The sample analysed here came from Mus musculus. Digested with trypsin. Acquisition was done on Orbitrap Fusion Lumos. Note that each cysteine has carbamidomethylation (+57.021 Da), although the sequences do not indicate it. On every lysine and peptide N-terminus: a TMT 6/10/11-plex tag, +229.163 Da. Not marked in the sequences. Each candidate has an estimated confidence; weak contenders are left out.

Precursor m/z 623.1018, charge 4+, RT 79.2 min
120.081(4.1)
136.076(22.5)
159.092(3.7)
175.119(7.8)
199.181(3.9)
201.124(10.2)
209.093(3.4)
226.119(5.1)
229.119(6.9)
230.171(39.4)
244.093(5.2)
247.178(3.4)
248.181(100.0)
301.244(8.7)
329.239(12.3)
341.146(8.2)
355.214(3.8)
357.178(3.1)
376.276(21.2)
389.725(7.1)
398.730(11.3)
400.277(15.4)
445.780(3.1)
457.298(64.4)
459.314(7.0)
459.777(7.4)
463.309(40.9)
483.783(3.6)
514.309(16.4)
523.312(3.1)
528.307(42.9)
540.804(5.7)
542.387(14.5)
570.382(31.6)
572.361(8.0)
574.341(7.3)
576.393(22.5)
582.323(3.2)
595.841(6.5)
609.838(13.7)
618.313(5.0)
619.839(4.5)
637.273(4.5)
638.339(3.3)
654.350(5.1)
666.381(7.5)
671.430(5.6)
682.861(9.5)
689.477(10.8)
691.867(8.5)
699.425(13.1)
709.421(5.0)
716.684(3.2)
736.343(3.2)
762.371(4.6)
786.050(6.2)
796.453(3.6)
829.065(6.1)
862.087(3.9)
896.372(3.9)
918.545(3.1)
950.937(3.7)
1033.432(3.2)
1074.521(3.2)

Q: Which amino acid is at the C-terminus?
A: It is lysine (K).

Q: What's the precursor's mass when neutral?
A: Neutral mass = 4 × (m/z − 1.00728) = 2488.378 Da.

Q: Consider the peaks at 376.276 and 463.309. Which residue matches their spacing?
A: Observed difference: 87.033. Matching residue: serine (S). Residue mass: 87.032.

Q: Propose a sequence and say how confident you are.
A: QLTHSLGGGTGSGM[Oxidation]GTLLISK
Confidence: 0.99

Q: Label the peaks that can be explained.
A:
whole tag	230.171
b4²⁺	355.214
y1	376.276
b5-H2O²⁺	389.725
b5²⁺	398.730
y2	463.309
b7²⁺	483.783
b9²⁺	540.804
b3	572.361
y3	576.393
b10-H2O²⁺	582.323
b11²⁺	619.839
b12-H2O²⁺	654.350
b13-H2O²⁺	682.861
y4	689.477
b13²⁺	691.867
b4	709.421
b5	796.453

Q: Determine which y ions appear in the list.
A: y1, y2, y3 and y4.

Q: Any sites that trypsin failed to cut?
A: It has none.

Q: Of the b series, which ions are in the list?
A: b3, b4, b5, b7, b9, b11 and b13.